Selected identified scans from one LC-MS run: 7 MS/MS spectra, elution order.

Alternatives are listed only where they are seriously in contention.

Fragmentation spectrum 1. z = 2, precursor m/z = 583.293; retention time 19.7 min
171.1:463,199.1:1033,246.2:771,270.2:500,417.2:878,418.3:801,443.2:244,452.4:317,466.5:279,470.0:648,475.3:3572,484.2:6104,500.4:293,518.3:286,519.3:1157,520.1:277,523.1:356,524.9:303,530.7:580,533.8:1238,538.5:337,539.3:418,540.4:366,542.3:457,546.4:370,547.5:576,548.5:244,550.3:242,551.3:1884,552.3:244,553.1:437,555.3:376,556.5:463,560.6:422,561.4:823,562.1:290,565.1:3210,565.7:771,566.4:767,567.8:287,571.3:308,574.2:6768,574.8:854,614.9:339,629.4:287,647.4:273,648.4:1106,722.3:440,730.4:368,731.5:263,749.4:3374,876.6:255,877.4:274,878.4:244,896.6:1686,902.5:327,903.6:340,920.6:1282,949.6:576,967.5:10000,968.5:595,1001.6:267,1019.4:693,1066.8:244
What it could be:
1. VVAM[+15.9949]TETGDVK, 0.99
Ions assigned:
171.1 a2
199.1 b2
246.2 y2
270.2 b3
417.2 b4
418.3 y4
475.3 y9-18(2+)
484.2 y9(2+)
500.4 b5-18
518.3 b5
519.3 y5
533.8 y10(2+)
574.2 prec-18(2+)
629.4 b6-18
647.4 b6
648.4 y6
730.4 b7-18
749.4 y7
896.6 y8
902.5 b9-18
920.6 b9
967.5 y9
968.5 y9+i
1001.6 b10-18
1019.4 b10

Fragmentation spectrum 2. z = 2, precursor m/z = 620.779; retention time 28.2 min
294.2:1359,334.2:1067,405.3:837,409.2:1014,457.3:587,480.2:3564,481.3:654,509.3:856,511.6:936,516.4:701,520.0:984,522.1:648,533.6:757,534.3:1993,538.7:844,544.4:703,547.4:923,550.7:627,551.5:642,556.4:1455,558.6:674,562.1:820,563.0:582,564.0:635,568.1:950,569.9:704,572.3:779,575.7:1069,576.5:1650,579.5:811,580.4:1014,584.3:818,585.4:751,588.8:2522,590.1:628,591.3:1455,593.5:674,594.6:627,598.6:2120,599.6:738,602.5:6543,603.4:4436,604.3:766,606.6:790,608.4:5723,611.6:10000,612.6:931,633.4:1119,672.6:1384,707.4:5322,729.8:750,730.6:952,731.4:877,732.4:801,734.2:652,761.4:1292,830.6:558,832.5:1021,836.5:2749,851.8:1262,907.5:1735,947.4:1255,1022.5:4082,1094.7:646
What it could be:
1. FADAEVQADM[+15.9949]K, 0.99
Ions assigned:
294.2 y2
334.2 b3
405.3 b4
409.2 y3
480.2 y4
481.3 y4+i
534.3 b5
547.4 y10(2+)
591.3 y5-17
608.4 y5
611.6 prec-18(2+)
633.4 b6
707.4 y6
761.4 b7
832.5 b8
836.5 y7
907.5 y8
947.4 b9
1022.5 y9

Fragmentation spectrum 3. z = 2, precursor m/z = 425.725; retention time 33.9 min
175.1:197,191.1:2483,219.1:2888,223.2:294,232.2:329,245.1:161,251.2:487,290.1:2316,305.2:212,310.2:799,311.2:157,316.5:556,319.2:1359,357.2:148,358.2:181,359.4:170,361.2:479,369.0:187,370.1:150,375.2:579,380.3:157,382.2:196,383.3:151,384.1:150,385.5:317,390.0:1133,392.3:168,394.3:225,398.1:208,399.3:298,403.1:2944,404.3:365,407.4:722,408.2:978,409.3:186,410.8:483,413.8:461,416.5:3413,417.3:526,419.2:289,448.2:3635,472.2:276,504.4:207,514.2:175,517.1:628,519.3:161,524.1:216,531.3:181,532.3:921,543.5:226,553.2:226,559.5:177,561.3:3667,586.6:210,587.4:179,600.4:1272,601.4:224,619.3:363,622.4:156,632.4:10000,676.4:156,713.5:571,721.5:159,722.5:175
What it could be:
1. AFAITDGR, 0.95
Ions assigned:
191.1 a2
219.1 b2
232.2 y2
290.1 b3
375.2 a4
390.0 y7(2+)
403.1 b4
416.5 prec-18(2+)
448.2 y4
504.4 b5
561.3 y5
619.3 b6
632.4 y6

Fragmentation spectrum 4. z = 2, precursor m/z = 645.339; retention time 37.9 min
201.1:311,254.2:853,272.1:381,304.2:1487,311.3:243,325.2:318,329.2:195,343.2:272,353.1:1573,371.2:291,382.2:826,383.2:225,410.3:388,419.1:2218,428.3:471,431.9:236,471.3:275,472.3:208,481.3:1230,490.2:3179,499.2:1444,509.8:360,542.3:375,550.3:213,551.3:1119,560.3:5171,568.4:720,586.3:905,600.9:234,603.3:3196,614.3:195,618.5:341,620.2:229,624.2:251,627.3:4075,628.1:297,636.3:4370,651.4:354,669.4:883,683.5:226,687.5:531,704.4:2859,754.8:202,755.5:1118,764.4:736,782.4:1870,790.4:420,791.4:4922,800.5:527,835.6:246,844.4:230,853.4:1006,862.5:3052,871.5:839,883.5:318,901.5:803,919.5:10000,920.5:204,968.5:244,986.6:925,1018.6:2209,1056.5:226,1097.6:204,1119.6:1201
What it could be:
1. AVTVGASTLADER, 0.99
Ions assigned:
254.2 b3-18
272.1 b3
304.2 y2
343.2 a4
353.1 b4-18 or y6(2+)
371.2 b4
410.3 b5-18
419.1 y3
428.3 b5
431.9 y8(2+)
471.3 a6
481.3 b6-18
490.2 y4
499.2 b6
509.8 y10(2+)
551.3 y11-18(2+)
560.3 y11(2+)
568.4 b7-18
586.3 b7 or y5-17
603.3 y5
636.3 prec-18(2+)
669.4 b8-18
687.5 b8
704.4 y6
782.4 b9-18
791.4 y7
800.5 b9
844.4 y8-18
853.4 b10-18
862.5 y8
871.5 b10
901.5 y9-18
919.5 y9
920.5 y9+i
968.5 b11-18
986.6 b11
1018.6 y10
1097.6 b12-18
1119.6 y11

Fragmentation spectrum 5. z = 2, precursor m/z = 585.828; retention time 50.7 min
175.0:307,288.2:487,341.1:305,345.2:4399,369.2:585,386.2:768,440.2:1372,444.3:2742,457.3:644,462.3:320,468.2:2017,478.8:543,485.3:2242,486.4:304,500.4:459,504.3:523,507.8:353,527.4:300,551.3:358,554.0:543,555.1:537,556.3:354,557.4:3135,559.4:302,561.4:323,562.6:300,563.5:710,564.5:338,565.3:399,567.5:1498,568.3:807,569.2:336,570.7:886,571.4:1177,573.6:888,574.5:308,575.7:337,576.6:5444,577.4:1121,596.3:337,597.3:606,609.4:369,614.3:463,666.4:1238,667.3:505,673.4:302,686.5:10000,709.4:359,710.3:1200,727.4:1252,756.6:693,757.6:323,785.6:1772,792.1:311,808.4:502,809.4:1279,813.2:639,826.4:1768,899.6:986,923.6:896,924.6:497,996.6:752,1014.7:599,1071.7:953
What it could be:
1. VGDNVELVGIR, 0.99
Ions assigned:
175.0 y1
288.2 y2
345.2 y3
369.2 b4-17
386.2 b4
444.3 y4
457.3 a5
468.2 b5-17
485.3 b5
486.4 b5+i
507.8 y9(2+)
557.4 y5
576.6 prec-18(2+)
596.3 b6-18
597.3 b6-17
614.3 b6
686.5 y6
709.4 b7-18
710.3 b7-17
727.4 b7
785.6 y7
808.4 b8-18
809.4 b8-17
826.4 b8
899.6 y8
1014.7 y9
1071.7 y10

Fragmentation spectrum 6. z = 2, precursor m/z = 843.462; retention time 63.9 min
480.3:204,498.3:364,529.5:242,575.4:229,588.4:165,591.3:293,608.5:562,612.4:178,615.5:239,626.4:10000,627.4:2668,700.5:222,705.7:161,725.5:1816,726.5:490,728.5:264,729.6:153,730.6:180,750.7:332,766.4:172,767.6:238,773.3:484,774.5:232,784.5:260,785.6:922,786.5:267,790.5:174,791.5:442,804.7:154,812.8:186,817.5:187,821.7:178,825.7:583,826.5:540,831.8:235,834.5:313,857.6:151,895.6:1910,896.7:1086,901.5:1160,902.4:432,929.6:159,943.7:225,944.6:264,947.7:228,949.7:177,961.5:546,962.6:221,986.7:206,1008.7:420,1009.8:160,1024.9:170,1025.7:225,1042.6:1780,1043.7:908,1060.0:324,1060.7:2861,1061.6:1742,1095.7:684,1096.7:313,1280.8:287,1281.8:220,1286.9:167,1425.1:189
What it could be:
1. YIEGQSIGIIPPGVDK, 0.85
2. anything else, 0.15
Ions assigned:
498.3 y5-17
591.3 b5
612.4 y6
725.5 y7
726.5 y7+i
774.5 b7-17
791.5 b7
834.5 prec-18(2+)
895.6 y9
896.7 y9+i
943.7 b9-18
944.6 b9-17
961.5 b9
962.6 b9+i
1008.7 y10
1009.8 y10+i
1095.7 y11
1096.7 y11+i
1280.8 y13
1281.8 y13+i

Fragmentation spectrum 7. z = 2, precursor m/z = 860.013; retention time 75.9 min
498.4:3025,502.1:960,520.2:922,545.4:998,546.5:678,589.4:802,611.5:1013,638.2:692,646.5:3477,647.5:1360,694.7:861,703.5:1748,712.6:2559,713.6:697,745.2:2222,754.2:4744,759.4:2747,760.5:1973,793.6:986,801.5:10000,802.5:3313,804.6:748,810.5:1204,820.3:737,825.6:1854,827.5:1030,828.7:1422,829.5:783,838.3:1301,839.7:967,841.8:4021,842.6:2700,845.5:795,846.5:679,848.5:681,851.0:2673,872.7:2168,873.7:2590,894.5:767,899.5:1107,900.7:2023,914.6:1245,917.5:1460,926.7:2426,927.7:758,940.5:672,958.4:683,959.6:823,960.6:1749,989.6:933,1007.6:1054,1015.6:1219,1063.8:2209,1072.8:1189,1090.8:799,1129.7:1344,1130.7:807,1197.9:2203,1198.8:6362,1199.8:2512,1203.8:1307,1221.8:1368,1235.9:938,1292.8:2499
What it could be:
1. VITLGGDHTITLPLLR, 0.99
Ions assigned:
498.4 y4
611.5 y5
694.7 y6-18 or y13-18(2+)
703.5 y13(2+)
712.6 y6
713.6 y6+i
754.2 y14(2+)
793.6 b8
810.5 y15(2+)
825.6 y7
851.0 prec-18(2+)
894.5 b9
926.7 y8
927.7 y8+i
989.6 b10-18
1007.6 b10
1063.8 y9
1090.8 b11-18
1203.8 b12-18
1221.8 b12
1235.9 y11
1292.8 y12

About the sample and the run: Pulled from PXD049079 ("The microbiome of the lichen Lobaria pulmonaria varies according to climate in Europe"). The study asks whether the bacterial microbiome of the lung lichen Lobaria pulmonaria varies with long-term climate, short-term weather, sampling season and fungal or algal genotype. Lichen thalli from sites in several climatic regions were analysed by gel-based metaproteomics, with a differential comparison between Sub-Atlantic Lowland and Alpine regions. The sample: organism: Lobaria pulmonaria; material: lichen thallus; extract: SDS-PAGE gel band tryptic digest. The digest was prepared with trypsin. The mass spectrometer used was LTQ Orbitrap Elite, with CID as the fragmentation method. Low-resolution MS/MS; allow 0.5 m/z on fragment masses.